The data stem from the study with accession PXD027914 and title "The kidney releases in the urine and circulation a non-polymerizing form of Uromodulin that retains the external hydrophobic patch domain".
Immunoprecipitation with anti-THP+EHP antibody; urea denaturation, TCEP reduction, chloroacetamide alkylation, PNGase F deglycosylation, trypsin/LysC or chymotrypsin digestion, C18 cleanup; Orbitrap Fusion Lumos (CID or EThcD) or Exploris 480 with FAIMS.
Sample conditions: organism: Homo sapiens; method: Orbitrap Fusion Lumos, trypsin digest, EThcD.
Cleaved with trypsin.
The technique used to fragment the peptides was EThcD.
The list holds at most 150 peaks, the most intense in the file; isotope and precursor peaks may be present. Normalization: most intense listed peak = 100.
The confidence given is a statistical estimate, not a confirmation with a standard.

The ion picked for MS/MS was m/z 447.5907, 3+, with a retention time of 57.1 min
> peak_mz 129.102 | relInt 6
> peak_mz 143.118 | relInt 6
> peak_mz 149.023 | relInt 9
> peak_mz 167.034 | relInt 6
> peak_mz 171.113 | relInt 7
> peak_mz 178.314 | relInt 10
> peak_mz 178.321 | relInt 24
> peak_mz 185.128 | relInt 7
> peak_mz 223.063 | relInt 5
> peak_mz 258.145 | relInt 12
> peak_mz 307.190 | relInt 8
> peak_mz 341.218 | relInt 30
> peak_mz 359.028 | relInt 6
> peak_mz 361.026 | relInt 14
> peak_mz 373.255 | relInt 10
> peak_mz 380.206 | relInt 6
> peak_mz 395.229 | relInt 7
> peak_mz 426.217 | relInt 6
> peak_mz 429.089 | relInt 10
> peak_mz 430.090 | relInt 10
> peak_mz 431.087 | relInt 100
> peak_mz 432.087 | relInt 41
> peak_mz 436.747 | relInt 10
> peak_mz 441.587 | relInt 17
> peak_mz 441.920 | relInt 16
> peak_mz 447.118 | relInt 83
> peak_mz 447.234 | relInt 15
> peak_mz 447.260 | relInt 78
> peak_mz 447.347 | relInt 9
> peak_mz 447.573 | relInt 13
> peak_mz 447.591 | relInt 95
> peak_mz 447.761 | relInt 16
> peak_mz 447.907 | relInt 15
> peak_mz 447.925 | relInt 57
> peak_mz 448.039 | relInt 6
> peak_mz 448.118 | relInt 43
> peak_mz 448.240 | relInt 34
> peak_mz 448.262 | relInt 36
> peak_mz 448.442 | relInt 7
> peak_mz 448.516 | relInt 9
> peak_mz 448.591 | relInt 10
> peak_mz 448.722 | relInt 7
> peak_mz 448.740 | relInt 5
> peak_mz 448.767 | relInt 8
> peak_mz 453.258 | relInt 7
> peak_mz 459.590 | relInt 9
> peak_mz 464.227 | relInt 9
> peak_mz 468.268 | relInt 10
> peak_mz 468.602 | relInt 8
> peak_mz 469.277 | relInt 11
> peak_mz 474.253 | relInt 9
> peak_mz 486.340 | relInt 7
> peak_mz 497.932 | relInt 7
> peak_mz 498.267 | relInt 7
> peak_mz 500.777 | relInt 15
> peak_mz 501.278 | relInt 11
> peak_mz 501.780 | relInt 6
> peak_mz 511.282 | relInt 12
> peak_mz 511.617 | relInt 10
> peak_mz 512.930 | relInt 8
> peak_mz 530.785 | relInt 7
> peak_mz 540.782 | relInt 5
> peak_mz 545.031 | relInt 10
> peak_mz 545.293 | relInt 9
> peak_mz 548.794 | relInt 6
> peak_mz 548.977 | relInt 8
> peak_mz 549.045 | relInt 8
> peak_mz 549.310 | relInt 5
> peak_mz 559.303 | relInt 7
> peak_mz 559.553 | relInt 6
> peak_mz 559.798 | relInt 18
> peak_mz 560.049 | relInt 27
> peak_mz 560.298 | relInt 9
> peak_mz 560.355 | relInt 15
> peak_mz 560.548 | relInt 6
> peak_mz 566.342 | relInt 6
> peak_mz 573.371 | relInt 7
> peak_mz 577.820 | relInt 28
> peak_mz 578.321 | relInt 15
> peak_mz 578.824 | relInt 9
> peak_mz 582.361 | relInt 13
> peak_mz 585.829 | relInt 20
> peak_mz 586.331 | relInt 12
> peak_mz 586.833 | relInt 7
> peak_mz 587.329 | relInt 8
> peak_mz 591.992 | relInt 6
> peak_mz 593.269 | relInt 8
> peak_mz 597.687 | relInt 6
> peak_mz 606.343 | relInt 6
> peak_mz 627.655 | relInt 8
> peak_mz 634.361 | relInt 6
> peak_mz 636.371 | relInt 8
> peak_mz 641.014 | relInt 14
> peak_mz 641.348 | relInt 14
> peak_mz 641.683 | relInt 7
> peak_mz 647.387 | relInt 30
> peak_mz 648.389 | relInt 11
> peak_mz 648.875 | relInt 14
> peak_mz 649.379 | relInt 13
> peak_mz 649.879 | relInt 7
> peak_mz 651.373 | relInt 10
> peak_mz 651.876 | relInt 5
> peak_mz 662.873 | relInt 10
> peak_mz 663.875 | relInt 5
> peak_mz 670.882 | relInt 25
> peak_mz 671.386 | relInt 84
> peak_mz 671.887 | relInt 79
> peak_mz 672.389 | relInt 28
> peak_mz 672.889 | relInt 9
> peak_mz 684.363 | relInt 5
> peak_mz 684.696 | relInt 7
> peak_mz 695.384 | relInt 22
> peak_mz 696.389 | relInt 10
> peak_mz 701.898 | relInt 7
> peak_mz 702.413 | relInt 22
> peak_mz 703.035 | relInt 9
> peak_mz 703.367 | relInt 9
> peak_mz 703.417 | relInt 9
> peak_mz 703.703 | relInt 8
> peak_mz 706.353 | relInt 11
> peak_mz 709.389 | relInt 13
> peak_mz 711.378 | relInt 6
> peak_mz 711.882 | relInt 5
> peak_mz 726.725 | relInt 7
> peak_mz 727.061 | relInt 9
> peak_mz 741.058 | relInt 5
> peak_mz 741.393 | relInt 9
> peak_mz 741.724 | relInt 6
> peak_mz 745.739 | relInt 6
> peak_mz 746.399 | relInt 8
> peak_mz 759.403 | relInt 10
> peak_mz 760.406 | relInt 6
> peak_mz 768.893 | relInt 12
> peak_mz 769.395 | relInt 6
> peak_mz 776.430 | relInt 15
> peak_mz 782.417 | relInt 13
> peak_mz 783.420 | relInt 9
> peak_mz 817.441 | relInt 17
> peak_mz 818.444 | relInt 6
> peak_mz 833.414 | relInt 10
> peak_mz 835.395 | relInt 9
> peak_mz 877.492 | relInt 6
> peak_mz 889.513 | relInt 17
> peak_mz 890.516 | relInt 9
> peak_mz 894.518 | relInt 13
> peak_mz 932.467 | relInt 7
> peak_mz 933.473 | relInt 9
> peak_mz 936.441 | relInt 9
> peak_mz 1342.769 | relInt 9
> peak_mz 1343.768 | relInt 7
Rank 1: GLKPFSELQPPK, 0.99
Modifications: none
Calculated monoisotopic mass: 1339.7500 Da
Precursor error: +0.2 ppm
Explained intensity: 27%
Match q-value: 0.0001
Fragment ions: 129.10 y1-H2O, 143.12 a2, 171.11 b2, 341.22 y3, 380.21 b7 2+, 436.75 b8 2+, 441.59 precursor-H2O 3+, 441.92 precursor-H2O 3+ iso1, 447.59 precursor 3+, 447.93 precursor 3+ iso1, 453.26 z4, 469.28 y4, 500.78 b9 2+, 501.28 b9 2+ iso1, 501.78 b9 2+ iso2, 560.36 c5, 566.34 z5, 577.82 z10 2+, 578.32 z10 2+ iso1, 578.82 z10 2+ iso2, 582.36 y5, 585.83 y10 2+, 586.33 y10 2+ iso1, 586.83 y10 2+ iso2, 587.33 y10 2+ iso3, 606.34 c11 2+, 634.36 z11 2+, 670.88 precursor 2+, 695.38 z6, 696.39 z6+H, 741.39 b7-H2O, 759.40 b7, 760.41 b7 iso1, 776.43 c7, 782.42 z7, 783.42 z7+H, 889.51 c8, 890.52 c8 iso1